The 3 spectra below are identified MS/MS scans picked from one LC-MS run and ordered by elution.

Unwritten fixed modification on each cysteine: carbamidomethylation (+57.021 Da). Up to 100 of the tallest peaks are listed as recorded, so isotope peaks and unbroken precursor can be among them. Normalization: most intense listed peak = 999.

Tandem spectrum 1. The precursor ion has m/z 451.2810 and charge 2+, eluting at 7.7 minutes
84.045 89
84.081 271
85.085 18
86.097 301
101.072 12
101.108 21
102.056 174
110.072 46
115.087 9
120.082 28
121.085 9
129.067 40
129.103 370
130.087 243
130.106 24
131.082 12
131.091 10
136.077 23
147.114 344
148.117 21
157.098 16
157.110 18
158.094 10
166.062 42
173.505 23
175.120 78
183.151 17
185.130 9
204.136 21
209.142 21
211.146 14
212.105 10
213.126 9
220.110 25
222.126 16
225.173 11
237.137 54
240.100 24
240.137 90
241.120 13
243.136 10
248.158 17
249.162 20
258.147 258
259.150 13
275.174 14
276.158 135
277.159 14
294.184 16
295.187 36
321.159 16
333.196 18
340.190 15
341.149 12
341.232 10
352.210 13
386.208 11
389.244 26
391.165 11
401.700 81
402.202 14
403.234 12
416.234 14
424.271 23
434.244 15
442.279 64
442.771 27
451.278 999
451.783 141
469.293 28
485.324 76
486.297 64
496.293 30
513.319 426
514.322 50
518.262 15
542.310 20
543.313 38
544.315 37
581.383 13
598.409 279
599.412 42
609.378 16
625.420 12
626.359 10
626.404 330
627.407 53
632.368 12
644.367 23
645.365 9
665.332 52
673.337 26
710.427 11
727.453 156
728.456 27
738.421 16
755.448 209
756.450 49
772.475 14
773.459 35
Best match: RIATAIEK (secure)
PTMs: none
Matched intensity: 79%
Order not shown by the fragments: R1-I2
Interpreted peaks: 147.114 (y1), 276.158 (y2), 389.244 (y3), 632.368 (y6), 341.232 (b3), 442.279 (b4), 513.319 (b5), 626.404 (b6), 755.448 (b7), 129.103 (y1-18), 130.087 (y1-17), 258.147 (y2-18), 424.271 (b4-18), 496.293 (b5-17), 248.158 (b5-18^2+), 609.378 (b6-17), 738.421 (b7-17), 485.324 (a5), 598.409 (a6), 727.453 (a7), 442.771 (p-17^2+), 451.278 (p^2+), 185.130 (IA internal), 243.136 (IE internal), 84.045 (immonium E-18), 84.081 (immonium K-17), 86.097 (immonium L/I), 101.108 (immonium K), 102.056 (immonium E), 85.085 (immonium K-17 isotope), 130.106 (y1-18 isotope), 131.091 (y1-17 isotope), 148.117 (y1 isotope), 259.150 (y2-18 isotope), 277.159 (y2 isotope), 451.783 (p^2+ isotope), 514.322 (b5 isotope), 599.412 (a6 isotope), 627.407 (b6 isotope), 728.456 (a7 isotope), 756.450 (b7 isotope)
Looks chimeric with: VHFDQAGK (2+), giving 204.136 (y2), 237.137 (b2), 275.174 (y3), 403.234 (y4), 518.262 (y5), 665.332 (y6)

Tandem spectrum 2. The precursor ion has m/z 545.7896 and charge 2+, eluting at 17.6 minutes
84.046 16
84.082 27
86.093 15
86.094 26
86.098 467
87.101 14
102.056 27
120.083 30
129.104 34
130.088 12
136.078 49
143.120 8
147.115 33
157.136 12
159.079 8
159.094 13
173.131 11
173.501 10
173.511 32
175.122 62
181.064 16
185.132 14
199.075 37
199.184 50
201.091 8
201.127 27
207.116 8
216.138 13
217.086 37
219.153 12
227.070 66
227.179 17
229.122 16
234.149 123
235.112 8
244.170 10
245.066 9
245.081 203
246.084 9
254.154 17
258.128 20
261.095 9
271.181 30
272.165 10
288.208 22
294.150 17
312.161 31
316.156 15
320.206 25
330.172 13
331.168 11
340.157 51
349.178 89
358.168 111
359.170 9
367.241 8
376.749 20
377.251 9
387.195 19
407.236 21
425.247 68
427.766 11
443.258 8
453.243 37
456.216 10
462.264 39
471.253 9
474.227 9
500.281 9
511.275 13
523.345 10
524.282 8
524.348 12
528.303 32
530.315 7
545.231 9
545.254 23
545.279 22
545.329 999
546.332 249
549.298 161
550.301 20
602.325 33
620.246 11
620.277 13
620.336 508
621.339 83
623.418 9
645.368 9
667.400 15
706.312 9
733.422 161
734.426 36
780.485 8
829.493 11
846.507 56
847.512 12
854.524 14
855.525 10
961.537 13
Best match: EDLIASIDSK (secure)
PTMs: none
Matched intensity: 56%
Organism: Saccharomyces cerevisiae
Order not shown by the fragments: none
Interpreted peaks: 147.115 (y1), 234.149 (y2), 349.178 (y3), 462.264 (y4), 549.298 (y5), 620.336 (y6), 733.422 (y7), 846.507 (y8), 961.537 (y9), 245.081 (b2), 358.168 (b3), 471.253 (b4), 129.104 (y1-18), 130.088 (y1-17), 216.138 (y2-18), 331.168 (y3-18), 602.325 (y6-18), 227.070 (b2-18), 340.157 (b3-18), 453.243 (b4-18), 524.282 (b5-18), 102.056 (a1), 217.086 (a2), 330.172 (a3), 443.258 (a4), 157.136 (IA-28 internal), 159.079 (AS internal), 173.131 (SI-28 internal), 185.132 (IA internal), 199.184 (LI-28 internal), 201.127 (SI internal), 227.179 (LI internal), 229.122 (DL internal), 254.154 (IAS-18 internal), 272.165 (IAS internal), 316.156 (SID internal), 387.195 (ASID internal), 84.046 (immonium E-18), 84.082 (immonium K-17), 86.098 (immonium L/I), 87.101 (immonium L/I isotope), 246.084 (b2 isotope), 359.170 (b3 isotope), 550.301 (y5 isotope), 621.339 (y6 isotope), 734.426 (y7 isotope), 847.512 (y8 isotope)

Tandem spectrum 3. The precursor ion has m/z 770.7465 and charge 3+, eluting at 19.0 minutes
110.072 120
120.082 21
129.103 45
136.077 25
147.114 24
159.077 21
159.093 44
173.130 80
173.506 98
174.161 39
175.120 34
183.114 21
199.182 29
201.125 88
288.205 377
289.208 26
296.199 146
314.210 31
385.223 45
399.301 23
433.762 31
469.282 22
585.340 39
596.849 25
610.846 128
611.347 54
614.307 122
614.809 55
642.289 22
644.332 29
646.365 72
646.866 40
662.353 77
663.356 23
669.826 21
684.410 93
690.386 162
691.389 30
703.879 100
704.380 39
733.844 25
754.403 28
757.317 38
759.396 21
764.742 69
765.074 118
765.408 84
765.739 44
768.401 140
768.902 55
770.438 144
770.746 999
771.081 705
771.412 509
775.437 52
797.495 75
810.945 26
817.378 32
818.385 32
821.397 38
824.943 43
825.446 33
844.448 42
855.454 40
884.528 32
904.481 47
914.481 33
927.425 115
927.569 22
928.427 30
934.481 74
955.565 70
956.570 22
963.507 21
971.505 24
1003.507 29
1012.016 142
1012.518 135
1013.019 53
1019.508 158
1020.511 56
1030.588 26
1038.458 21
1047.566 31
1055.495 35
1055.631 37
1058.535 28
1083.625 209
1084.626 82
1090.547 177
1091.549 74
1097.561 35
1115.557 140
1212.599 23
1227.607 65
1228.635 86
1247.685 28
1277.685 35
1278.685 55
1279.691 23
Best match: RIDTVVISAQHADEISTADLR (secure)
PTMs: none
Matched intensity: 75%
Organism: Saccharomyces cerevisiae
Order not shown by the fragments: R1-D3, T4-V5, S16-D19
Interpreted peaks: 175.120 (y1), 288.205 (y2), 662.353 (y6), 775.437 (y7), 904.481 (y8), 1019.508 (y9), 1090.547 (y10), 1227.607 (y11), 614.307 (y11^2+), 963.507 (y18^2+), 385.223 (b3), 585.340 (b5), 684.410 (b6), 797.495 (b7), 884.528 (b8), 955.565 (b9), 1083.625 (b10), 610.846 (b11^2+), 646.365 (b12^2+), 703.879 (b13^2+), 768.401 (b14^2+), 824.943 (b15^2+), 1012.016 (b19^2+), 669.826 (y12-17^2+), 433.762 (b8-18^2+), 469.282 (b9-18^2+), 759.396 (b14-18^2+), 1003.507 (b19-17^2+), 927.569 (a9), 1055.631 (a10), 764.742 (p-18^3+), 765.074 (p-17^3+), 770.746 (p^3+), 159.077 (SA internal), 173.130 (TV-28 internal), 183.114 (TV-18 internal), 201.125 (TV internal), 110.072 (immonium H), 289.208 (y2 isotope), 611.347 (b11^2+ isotope), 614.809 (y11^2+ isotope), 646.866 (b12^2+ isotope), 663.356 (y6 isotope), 704.380 (b13^2+ isotope), 765.408 (p-17^3+ isotope), 765.739 (p-17^3+ 2nd isotope), 768.902 (b14^2+ isotope), 771.081 (p^3+ isotope), 771.412 (p^3+ 2nd isotope), 825.446 (b15^2+ isotope), 956.570 (b9 isotope), 1012.518 (b19^2+ isotope), 1013.019 (b19^2+ 2nd isotope), 1020.511 (y9 isotope), 1084.626 (b10 isotope), 1091.549 (y10 isotope)

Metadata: The sample analysed here came from Saccharomyces cerevisiae. Yeast OrthoRep populations carrying the Arabidopsis methionine synthases AtMS1 or AtMS2 were continuously evolved under rising selenomethionine in methionine-free medium. Label-free untargeted proteomics compared evolved with unevolved (starter) populations of each enzyme to assess target enzyme abundance and host methionine metabolic adaptation. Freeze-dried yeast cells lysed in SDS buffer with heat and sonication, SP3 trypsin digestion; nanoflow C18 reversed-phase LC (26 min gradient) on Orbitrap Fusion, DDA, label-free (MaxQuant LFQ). Sample conditions: method: nano C18 LC, Orbitrap Fusion DDA, label-free. The proteins underwent trypsin digestion. Fragmentation = HCD.